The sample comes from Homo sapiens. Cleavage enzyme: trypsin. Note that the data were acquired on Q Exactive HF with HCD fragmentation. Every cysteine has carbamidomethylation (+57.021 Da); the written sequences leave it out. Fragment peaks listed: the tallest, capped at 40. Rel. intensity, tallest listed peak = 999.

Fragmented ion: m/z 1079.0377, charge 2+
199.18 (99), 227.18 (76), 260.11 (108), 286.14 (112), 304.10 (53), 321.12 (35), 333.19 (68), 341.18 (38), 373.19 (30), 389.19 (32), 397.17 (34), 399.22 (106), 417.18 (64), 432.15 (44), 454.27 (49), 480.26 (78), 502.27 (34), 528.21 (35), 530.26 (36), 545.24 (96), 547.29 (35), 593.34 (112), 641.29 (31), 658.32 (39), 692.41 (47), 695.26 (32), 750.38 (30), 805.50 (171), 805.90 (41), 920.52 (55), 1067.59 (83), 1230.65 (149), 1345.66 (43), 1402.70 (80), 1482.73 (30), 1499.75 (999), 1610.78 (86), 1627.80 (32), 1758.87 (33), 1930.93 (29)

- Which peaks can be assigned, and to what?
  333.19 y3 +GTR; 480.26 y4 +F; 593.34 y5 +L; 692.41 y6 +V; 920.52 y8 +DL; 1067.59 y9 +F; 1230.65 y10 +Y; 1402.70 y12 +GD; 1499.75 y13 +P; 750.38 y13^2+; 1627.80 y14 +Q; 227.18 b2 +IL; 399.22 b4 +GD; 530.26 b5 +M; 658.32 b6 +Q; 1482.73 y13-NH3; 1610.78 y14-NH3; 805.90 y14-NH3^2+; 641.29 b6-NH3; 199.18 a2; 502.27 a5; 260.11 internal MQ; 286.14 internal LGD; 304.10 internal GDM; 417.18 internal LGDM; 432.15 internal GDMQ

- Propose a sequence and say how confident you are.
  ILGDMQPGDYFDLVLFGTR (confidence 99%)

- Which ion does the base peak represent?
  The peak at m/z 1499.75 is assigned to y13, which represents the last 13 residues (PGDYFDLVLFGTR), charge 1+.